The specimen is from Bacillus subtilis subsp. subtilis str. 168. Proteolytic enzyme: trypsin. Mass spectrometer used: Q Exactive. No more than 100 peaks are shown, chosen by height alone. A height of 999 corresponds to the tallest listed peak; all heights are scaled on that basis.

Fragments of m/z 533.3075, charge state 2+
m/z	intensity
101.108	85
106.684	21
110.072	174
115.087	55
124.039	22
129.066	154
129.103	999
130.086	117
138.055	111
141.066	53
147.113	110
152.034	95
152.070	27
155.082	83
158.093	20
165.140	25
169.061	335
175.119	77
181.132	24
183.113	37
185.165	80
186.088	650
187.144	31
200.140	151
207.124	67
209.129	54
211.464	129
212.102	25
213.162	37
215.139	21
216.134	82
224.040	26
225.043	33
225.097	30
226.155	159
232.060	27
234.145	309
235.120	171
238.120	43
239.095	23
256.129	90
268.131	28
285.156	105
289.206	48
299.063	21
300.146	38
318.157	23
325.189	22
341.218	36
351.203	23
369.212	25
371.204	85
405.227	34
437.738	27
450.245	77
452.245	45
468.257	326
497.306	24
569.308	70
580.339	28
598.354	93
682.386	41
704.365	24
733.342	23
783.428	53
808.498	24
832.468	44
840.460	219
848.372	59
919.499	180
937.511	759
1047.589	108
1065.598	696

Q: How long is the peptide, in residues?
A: Residues: 10.

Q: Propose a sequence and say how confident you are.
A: KPGTITPHSK (0.99)

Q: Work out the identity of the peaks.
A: 101.108 (a1); 110.072 (imm. H); 129.103 (y1-H2O); 130.086 (y1-NH3); 147.113 (y1); 209.129 (b2-NH3); 216.134 (y2-H2O); 226.155 (b2); 234.145 (y2); 238.120 (internal PGT-H2O); 256.129 (internal PGT); 285.156 (y5^2); 369.212 (internal PGTI); 371.204 (y3); 450.245 (y4-H2O); 468.257 (y4); 497.306 (b5); 569.308 (y5); 580.339 (b6-H2O); 598.354 (b6); 682.386 (y6); 832.468 (b8); 840.460 (y8); 919.499 (b9); 937.511 (y9)

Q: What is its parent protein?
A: Elongation factor Tu (tuf, P33166), residues 297 to 306.

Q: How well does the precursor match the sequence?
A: The theoretical value, m/z 533.3062, yields a relative error of +2.4 ppm.

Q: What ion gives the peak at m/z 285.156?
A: Peak m/z 285.156 -> y5^2: the last 5 residues (TPHSK), charge 2+.